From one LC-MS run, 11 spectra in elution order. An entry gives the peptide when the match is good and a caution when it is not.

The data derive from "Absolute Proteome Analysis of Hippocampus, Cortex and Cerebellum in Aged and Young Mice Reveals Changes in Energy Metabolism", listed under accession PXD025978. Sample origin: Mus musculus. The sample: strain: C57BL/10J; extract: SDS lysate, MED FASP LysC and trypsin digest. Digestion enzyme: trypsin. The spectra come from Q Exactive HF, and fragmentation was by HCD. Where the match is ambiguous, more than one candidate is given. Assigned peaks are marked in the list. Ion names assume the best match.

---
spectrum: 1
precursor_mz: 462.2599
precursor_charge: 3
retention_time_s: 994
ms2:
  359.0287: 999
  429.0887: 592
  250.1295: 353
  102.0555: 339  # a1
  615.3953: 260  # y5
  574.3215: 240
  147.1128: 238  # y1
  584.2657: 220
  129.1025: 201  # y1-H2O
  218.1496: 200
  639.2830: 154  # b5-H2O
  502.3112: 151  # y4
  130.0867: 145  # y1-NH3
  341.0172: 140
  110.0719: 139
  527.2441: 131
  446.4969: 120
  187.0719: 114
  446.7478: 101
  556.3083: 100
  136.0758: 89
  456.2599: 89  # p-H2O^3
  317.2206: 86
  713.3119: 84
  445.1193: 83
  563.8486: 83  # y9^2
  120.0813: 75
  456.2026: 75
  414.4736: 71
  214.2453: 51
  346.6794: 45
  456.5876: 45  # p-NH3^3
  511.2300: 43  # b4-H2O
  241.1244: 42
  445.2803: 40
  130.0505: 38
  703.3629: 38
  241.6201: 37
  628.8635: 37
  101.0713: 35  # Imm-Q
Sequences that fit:
  EENRQILARQK (probable, 85%)
Intensity explained: 29%
Source protein: cAMP-dependent protein kinase type I-beta regulatory subunit (Prkar1b, P12849)

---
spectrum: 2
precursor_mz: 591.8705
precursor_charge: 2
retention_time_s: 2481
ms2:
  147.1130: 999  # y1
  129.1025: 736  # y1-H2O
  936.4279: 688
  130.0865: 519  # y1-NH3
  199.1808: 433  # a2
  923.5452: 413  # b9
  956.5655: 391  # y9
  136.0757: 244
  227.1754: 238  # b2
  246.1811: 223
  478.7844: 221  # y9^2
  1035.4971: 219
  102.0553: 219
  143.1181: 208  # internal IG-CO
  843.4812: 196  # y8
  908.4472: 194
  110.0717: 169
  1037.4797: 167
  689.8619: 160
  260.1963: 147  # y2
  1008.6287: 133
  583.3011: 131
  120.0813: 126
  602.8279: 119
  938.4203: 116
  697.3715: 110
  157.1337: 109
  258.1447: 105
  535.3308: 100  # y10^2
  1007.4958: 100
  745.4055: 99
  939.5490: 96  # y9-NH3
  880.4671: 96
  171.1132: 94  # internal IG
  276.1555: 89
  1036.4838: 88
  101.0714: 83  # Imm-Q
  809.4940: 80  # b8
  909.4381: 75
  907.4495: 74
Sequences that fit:
  LIIGRQGANIK (probable, 95%)
Intensity explained: 56%
Source protein: Tudor and KH domain-containing protein (Tdrkh, Q80VL1)

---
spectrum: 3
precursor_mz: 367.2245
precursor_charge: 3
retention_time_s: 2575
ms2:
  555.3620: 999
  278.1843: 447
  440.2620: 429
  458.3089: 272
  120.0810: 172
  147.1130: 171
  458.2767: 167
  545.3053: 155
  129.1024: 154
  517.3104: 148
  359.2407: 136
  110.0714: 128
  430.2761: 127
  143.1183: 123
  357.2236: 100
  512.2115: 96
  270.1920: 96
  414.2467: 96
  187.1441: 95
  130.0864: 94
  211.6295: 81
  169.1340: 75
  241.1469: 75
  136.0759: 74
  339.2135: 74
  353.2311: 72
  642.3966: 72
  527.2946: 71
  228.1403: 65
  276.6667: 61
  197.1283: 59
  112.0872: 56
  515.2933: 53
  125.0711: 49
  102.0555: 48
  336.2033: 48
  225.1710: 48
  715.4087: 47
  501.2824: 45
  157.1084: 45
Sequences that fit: no confident match

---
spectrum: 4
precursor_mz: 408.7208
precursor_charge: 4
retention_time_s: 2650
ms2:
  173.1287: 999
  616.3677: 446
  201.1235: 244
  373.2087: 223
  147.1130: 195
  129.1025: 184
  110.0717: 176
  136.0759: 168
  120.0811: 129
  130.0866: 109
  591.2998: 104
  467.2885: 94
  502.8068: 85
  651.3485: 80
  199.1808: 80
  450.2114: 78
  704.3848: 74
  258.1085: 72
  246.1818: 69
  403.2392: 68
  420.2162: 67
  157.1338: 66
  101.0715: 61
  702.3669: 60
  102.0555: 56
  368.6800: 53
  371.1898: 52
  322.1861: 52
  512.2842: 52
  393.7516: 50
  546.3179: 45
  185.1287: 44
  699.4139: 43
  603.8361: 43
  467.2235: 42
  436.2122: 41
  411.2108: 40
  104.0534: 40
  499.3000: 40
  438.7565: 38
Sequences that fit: unknown

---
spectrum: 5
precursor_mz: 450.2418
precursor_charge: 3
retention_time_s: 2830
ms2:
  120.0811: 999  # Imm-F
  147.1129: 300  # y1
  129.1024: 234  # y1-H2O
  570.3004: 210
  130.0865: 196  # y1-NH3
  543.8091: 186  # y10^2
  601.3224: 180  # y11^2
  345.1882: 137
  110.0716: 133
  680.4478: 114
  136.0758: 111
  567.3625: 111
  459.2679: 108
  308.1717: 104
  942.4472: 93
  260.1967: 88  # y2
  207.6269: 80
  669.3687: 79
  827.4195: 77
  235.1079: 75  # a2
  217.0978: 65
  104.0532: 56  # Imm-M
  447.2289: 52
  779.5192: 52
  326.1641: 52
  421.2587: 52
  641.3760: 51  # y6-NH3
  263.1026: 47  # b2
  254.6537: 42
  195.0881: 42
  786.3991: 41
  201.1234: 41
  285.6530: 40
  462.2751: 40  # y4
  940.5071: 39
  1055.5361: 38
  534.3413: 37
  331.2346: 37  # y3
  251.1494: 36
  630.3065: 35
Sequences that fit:
  FDGSRQPVMAIK (confident, 98%)
Intensity explained: 55%
Source protein: Replication protein A 70 kDa DNA-binding subunit (Rpa1, Q8VEE4)

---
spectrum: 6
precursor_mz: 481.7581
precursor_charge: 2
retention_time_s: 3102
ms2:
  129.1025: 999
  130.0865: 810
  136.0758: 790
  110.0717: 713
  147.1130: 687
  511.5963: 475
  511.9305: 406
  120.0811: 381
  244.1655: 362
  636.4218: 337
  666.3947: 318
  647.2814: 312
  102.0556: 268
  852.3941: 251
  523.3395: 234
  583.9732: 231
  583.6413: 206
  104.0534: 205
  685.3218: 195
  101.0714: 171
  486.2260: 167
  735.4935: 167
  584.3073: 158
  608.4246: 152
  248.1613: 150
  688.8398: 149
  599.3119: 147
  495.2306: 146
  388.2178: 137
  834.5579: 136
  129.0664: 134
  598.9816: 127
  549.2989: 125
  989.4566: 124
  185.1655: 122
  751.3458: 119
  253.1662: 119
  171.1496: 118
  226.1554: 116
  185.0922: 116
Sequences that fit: none found

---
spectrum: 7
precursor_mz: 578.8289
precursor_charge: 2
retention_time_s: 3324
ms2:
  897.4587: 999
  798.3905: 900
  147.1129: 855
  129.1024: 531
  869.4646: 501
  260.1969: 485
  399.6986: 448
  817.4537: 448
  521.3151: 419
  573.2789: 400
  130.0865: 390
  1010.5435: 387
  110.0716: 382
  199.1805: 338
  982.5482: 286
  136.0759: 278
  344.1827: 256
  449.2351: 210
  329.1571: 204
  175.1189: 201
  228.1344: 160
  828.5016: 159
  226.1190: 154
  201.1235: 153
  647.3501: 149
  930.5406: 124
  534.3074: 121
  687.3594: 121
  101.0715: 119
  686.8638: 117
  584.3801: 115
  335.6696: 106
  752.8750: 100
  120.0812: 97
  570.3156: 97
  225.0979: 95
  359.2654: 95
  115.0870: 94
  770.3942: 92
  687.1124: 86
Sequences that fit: none found

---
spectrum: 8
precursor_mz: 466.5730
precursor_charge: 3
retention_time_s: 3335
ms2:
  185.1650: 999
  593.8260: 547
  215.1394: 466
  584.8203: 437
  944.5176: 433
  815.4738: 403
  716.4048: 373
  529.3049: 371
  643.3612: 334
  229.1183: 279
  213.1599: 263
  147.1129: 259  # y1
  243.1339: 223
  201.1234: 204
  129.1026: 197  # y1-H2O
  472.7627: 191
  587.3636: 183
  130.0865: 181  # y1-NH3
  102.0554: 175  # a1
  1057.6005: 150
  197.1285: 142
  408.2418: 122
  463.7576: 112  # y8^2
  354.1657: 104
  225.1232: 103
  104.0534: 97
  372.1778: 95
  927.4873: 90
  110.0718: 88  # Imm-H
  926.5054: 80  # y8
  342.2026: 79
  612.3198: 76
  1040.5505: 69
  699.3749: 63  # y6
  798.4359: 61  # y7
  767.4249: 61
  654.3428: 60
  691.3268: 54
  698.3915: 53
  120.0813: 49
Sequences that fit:
  ENDLQVTSLNHK (likely, 75%)
Likely co-fragmented peptide: IVELEVENRGLK [z=3] - b2 213.1599, b3 342.2026, y5 587.3636, y6 716.4048, y7 815.4738, y8 944.5176, y9 1057.6005

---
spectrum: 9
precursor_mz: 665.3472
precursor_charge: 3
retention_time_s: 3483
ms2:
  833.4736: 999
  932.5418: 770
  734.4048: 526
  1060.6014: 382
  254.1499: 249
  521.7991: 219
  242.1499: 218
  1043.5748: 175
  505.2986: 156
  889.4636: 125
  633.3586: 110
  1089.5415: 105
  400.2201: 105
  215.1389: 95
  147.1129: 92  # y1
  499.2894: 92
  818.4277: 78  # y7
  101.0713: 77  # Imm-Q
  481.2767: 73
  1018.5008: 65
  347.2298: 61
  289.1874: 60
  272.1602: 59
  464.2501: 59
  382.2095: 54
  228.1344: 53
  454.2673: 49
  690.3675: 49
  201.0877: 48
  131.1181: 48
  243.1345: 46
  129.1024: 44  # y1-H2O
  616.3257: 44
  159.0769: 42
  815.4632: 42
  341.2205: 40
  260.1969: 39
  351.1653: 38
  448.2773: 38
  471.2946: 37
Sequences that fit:
  SGQTYSPSRVLITENDVK (possible, 50%)
Likely co-fragmented peptide: ELAEAQDDSILK [z=2] - b2 243.1345, y2 260.1969, y6 690.3675, y8 889.4636, y9 1018.5008, y10 1089.5415

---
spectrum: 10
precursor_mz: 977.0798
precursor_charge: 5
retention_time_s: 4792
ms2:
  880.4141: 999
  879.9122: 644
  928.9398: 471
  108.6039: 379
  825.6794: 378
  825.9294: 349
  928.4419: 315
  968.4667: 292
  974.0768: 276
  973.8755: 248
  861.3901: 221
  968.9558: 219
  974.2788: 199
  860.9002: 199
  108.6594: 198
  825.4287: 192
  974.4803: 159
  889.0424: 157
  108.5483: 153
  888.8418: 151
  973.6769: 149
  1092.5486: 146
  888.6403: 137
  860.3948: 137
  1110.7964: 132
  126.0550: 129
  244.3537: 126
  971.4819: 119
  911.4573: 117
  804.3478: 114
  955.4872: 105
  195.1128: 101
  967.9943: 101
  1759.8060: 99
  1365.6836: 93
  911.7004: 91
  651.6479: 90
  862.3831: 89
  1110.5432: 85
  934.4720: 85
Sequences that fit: not identified

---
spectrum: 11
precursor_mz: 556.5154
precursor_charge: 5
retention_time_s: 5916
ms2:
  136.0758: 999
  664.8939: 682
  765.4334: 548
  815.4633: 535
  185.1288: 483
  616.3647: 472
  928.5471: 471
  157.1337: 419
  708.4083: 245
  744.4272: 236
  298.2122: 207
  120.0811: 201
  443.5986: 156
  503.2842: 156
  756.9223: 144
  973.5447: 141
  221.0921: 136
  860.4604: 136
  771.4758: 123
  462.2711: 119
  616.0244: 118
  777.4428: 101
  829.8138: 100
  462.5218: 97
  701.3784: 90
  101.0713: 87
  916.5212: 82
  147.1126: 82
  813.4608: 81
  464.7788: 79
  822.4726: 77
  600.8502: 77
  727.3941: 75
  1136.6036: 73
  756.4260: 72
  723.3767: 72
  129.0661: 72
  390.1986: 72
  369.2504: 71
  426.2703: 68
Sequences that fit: no reliable match